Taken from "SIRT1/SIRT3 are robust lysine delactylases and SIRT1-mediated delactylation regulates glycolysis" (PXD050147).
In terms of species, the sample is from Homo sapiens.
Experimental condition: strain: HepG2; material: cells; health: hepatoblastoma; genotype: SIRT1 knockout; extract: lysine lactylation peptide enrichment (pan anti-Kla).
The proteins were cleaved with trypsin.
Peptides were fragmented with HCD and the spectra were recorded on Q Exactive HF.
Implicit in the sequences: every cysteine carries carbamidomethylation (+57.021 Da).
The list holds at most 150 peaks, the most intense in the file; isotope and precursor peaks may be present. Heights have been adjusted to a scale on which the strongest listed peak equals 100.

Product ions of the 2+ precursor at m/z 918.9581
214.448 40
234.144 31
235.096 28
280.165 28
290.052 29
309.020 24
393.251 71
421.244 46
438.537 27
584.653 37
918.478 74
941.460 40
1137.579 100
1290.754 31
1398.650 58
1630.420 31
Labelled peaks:
234.14  y2 +SK
941.46  y8
1137.58  y10 +PV
1398.65  y12 +CT
421.24  b4-18
Possible sequences: {"EPVICTPVSSGFEK(lac)SK": "30%", "other": "70%"}
Observed mass: 1835.902 Da